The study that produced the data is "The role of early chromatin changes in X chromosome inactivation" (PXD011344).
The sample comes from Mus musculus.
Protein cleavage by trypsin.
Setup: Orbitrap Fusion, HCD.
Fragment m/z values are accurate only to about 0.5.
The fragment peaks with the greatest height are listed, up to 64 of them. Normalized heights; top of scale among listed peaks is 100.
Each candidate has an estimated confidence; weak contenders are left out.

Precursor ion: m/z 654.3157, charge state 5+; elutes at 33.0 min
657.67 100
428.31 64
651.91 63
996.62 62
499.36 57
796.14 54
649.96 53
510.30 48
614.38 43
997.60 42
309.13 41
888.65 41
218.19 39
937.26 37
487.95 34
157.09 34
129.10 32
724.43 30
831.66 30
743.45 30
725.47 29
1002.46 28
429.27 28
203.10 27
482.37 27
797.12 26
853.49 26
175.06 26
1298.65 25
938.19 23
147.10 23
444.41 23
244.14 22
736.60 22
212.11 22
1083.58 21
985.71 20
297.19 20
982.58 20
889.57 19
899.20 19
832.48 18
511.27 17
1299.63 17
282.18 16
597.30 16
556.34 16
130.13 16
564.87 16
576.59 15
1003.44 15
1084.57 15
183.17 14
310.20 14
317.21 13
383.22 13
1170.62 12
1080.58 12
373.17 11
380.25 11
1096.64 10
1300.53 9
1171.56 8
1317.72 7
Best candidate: SDNEETLGRPAQPPNAGESPHSPGVEDAPIAK
Estimated confidence: 99%
Modifications: none; Theoretical neutral mass: 3266.5440 Da; Precursor mass error: -0.6 ppm; Matched intensity: 57%; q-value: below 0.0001; From protein: LIM domain and actin-binding protein 1 (Lima1, Q9ERG0); Residues: 467-498; Protein's organism: Mus musculus; Measured neutral mass: 3266.542 Da; Order not shown by the fragments: S1-D2, E4-R9, P10-A11, G17-S19, P20-H21, P23-V25, P29-I30
Peak assignments:
147.10  y1
218.19  y2
428.31  y4
499.36  y5
614.38  y6
743.45  y7
996.62  y10
1083.58  y11
1317.72  y13
796.14  y16^2
831.66  y17^2
888.65  y18^2
937.26  y19^2
985.71  y20^2
657.67  y20^3
203.10  b2
317.21  b3
1002.46  b9
1170.62  b11
1298.65  b12
649.96  b12^2
129.10  y1-H2O
482.37  y5-NH3
597.30  y6-NH3
175.06  a2
997.60  y10 M+1
1003.44  b9 M+1
1084.57  y11 M+1
1171.56  b11 M+1
1299.63  b12 M+1